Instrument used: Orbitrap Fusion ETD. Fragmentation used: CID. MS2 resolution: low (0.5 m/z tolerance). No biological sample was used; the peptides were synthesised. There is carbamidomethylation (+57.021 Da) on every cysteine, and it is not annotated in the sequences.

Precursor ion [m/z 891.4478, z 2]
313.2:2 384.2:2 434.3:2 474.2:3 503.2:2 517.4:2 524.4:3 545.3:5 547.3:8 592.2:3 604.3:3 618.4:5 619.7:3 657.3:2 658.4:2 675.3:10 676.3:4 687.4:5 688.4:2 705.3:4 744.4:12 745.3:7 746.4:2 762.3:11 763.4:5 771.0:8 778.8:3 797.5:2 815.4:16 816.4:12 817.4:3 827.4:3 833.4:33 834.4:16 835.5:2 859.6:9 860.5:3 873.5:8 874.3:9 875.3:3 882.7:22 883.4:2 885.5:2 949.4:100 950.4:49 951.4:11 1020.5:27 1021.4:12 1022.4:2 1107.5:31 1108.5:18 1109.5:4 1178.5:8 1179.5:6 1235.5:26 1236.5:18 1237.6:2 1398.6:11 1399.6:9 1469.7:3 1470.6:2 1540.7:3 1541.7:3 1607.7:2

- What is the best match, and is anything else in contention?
    LQAAYGASAPSM[Oxidation]TSAALR: 0.98

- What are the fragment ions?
  313.2 -> b3; 384.2 -> b4; 517.4 -> y5; 545.3 -> y11-H2O++; 547.3 -> b5; 604.3 -> b6; 618.4 -> y6; 657.3 -> b7-H2O; 675.3 -> b7; 676.3 -> b7 isotope; 744.4 -> b8-H2O; 762.3 -> b8; 763.4 -> b8 isotope; 771.0 -> y16++; 815.4 -> b9-H2O; 833.4 -> b9; 882.7 -> prec-H2O++; 949.4 -> y9; 950.4 -> y9 isotope; 1020.5 -> y10; 1021.4 -> y10 isotope; 1107.5 -> y11; 1108.5 -> y11 isotope; 1178.5 -> y12; 1179.5 -> y12 isotope; 1235.5 -> y13; 1236.5 -> y13 isotope; 1398.6 -> y14; 1399.6 -> y14 isotope; 1469.7 -> y15; 1470.6 -> y15 isotope; 1540.7 -> y16; 1541.7 -> y16 isotope; 1607.7 -> b17

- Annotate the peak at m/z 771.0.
  m/z 771.0, ion y16++, the last 16 residues (AAYGASAPSMTSAALR), charge 2+.

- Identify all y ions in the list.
  y5, y6, y9, y10, y11, y12, y13, y14, y15 and y16.

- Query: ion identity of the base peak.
  m/z: 949.4 | Ion: y9 | Description: the last 9 residues (PSMTSAALR), charge 1+

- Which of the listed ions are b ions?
  b3, b4, b5, b6, b7, b8, b9 and b17.